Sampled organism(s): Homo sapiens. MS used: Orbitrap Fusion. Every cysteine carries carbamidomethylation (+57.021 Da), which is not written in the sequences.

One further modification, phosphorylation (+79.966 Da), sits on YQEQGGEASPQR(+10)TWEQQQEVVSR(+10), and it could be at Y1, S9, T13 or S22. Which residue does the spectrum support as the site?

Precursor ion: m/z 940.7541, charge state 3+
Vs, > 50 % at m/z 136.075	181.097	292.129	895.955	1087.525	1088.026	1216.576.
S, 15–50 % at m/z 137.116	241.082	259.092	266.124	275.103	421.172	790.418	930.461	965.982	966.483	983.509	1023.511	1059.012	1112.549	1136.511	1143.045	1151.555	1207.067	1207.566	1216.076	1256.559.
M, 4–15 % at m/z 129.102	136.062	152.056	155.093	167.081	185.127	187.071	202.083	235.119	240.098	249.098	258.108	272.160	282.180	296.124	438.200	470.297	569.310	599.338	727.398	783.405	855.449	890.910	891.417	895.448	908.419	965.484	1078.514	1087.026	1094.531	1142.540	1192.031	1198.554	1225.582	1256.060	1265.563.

S9 fits y12++ at 783.405 and y14++ at 895.955; the alternative, T13, fails to. With the modification on S9 there is a fit to b2+ at 292.129, b3+ at 421.172 and y19++ at 1136.511; with it on Y1 there is not. The ions y14++ at 895.955, y8+ at 983.509 and y9+ at 1112.549 fit S9 and not S22. The modification is located at S9, i.e. YQEQGGEAS(ph)PQR(+10)TWEQQQEVVSR(+10).

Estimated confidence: 99%
Fragment ions: 136.075 [Y immonium], 185.127 [y1+], 187.071 [internal GE], 240.098 [internal QE-H2O], 258.108 [internal QE], 272.160 [y2+], 275.103 [b2-NH3+], 292.129 [b2+], 421.172 [b3+], 470.297 [y4+], 599.338 [y5+], 727.398 [y6+], 783.405 [y12++], 855.449 [y7+], 895.955 [y14++], 930.461 [y15-H3PO4++], 965.982 [y16-H3PO4++], 966.483 [y8-NH3+], 983.509 [y8+], 1059.012 [y18-H3PO4++], 1087.525 [y19-H3PO4++], 1088.026 [y19-H3PO4++ iso1], 1094.531 [y9-H2O+], 1112.549 [y9+], 1136.511 [y19++], 1151.555 [y20-H3PO4++], 1192.031 [y20-NH3++], 1216.076 [y21-H3PO4++], 1216.576 [y21-H3PO4++ iso1], 1256.060 [y21-H2O++], 1256.559 [y21-NH3++]